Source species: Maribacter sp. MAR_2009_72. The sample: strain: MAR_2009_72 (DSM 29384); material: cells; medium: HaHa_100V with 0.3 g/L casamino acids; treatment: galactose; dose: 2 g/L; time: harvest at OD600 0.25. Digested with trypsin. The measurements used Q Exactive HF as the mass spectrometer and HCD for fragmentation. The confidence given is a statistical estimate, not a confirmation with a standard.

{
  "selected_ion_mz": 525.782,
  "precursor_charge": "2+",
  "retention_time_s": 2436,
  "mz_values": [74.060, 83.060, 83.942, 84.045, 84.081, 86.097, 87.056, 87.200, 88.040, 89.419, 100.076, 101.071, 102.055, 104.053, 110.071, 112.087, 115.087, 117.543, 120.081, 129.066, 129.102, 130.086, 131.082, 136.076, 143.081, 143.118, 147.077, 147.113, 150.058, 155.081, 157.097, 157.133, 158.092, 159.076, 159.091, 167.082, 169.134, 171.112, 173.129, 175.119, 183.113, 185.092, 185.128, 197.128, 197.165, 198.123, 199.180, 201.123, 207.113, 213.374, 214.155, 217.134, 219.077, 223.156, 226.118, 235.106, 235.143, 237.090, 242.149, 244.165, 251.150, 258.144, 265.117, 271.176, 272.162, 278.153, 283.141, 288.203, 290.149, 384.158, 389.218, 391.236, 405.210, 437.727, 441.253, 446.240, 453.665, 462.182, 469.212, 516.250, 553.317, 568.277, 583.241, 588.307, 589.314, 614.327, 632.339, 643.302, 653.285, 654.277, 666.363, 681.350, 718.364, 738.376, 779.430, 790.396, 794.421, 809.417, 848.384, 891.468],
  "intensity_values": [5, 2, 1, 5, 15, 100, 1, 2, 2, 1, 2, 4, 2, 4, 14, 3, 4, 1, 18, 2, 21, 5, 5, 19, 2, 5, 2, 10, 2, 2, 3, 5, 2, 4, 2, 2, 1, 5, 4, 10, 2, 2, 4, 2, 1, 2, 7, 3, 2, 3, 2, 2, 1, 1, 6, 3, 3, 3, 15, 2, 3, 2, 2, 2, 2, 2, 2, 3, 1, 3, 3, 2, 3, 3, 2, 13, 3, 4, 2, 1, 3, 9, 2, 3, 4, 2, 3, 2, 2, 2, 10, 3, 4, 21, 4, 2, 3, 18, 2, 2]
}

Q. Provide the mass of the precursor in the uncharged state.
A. 1049.549 Da, obtained as 2 × (m/z − 1.00728).

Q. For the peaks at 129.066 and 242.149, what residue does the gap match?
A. Observed difference: 113.083. Matching residue: leucine or isoleucine (L/I). Residue mass: 113.084.

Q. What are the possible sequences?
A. AGIAGLYTER
Reliability: near certain, 99%
Other contenders: none

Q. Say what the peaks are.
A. 175.119: y1, 405.210: y3, 568.277: y4, 681.350: y5, 738.376: y6, 809.417: y7, 129.066: b2, 242.149: b3, 158.092: y1-NH3, 101.071: a2, 214.155: a3, 74.060: imm. T, 84.045: imm. E-H2O, 86.097: imm. L/I, 102.055: imm. E, 112.087: imm. R-NH3, 136.076: imm. Y

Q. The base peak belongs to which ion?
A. m/z 86.097, ion imm. L/I, the immonium ion of leucine or isoleucine.

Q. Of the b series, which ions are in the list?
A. b2 and b3.